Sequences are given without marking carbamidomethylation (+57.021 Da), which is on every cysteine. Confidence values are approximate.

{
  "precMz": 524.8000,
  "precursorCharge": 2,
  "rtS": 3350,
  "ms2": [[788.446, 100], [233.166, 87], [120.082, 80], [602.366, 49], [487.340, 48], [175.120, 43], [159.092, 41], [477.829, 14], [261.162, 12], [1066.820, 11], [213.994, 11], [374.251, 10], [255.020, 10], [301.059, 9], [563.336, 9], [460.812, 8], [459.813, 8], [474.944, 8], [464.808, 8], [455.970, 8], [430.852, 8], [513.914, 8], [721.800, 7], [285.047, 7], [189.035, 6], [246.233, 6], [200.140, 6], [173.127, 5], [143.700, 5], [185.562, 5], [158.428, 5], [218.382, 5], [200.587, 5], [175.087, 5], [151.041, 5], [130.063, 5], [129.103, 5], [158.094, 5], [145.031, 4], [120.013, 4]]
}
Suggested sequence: LFWDIAKR (0.98)
PTMs: none
Intensity explained: 70%
Bond coverage: 5 of 7
From protein: Probable ATP-dependent RNA helicase DDX59 (DDX59, Q5T1V6)
Residues: 556-563
Taxon: Homo sapiens
Order not fixed by the main ion series: L1-F2, A6-K7
Annotation: imm F at 120.082 | y1-17 at 158.094 | imm W at 159.092 | y1 at 175.120 | internal AK at 200.140 | a2 at 233.166 | b2 at 261.162 | y3 at 374.251 | y4 at 487.340 | y5 at 602.366 | y6 at 788.446

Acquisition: The origin of the sample is Homo sapiens. Peptides were produced with trypsin as the protease. Fragment ions were generated by HCD.